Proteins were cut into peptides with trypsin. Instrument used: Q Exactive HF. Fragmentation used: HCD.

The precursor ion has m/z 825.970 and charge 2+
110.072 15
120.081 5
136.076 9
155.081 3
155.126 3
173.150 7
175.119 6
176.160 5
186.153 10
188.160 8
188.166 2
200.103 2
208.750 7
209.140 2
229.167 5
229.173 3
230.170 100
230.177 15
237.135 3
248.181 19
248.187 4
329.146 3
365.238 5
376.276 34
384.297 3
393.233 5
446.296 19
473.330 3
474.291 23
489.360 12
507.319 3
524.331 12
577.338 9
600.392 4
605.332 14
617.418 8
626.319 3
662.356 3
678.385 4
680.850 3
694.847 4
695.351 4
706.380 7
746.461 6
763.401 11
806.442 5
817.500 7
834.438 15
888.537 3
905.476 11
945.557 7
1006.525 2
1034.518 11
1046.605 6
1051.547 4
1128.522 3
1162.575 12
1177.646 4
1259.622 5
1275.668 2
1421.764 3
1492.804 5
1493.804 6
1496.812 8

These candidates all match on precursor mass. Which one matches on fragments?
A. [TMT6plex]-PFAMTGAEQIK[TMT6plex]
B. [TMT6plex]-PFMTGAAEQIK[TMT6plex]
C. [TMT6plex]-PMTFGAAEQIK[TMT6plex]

[TMT6plex]-PFMTGAAEQIK[TMT6plex], labeled B. Ion matches (b and y): 12 for A, 18 for B and 14 for C.

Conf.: near certain
Peak identities:
- 376.276: y1
- 489.360: y2
- 617.418: y3
- 746.461: y4
- 817.500: y5
- 888.537: y6
- 945.557: y7
- 1046.605: y8
- 1177.646: y9
- 474.291: b2
- 605.332: b3
- 706.380: b4
- 763.401: b5
- 834.438: b6
- 905.476: b7
- 1034.518: b8
- 1162.575: b9
- 1275.668: b10
- 600.392: y3-NH3
- 446.296: a2
- 577.338: a3
- 678.385: a4
- 806.442: a6
- 1006.525: a8
- 200.103: int(GAA)
- 329.146: int(AEQ)
- 120.081: F immonium
- 230.170: tag ion